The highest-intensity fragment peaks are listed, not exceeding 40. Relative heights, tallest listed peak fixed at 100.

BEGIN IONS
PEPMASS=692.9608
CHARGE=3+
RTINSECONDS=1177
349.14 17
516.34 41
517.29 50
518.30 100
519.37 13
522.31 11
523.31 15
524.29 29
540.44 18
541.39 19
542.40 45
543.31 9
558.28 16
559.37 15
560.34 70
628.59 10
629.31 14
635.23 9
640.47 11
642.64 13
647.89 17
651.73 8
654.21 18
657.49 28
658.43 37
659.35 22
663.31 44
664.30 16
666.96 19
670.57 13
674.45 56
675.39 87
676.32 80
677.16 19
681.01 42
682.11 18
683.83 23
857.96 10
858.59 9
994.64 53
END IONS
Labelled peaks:
635.23,y7
857.96,b22 2+
994.64,b25 2+
663.31,b18-H2O 2+
Leading candidate: GGSSSGGGYGSGGGGSSSVKGSSGEA 0.60
Observed mass: 2075.861 Da

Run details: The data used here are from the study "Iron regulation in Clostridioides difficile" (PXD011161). Sample: Clostridioides difficile 050-P50-2011. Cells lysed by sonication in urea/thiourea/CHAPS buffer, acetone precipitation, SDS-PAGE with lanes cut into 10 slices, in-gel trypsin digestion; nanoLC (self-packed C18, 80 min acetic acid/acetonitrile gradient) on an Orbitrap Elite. Recorded for this sample: material: cells (cytoplasmic proteome); genotype: wild type; treatment: low iron; dose: 0.2 µM iron; time: exponential growth phase; medium: Clostridium difficile minimal medium (CDMM). The peptides result from digestion with trypsin. Tandem mass spectra were obtained on LTQ Orbitrap Elite by means of CID fragmentation. Fragment m/z values are accurate only to about 0.5.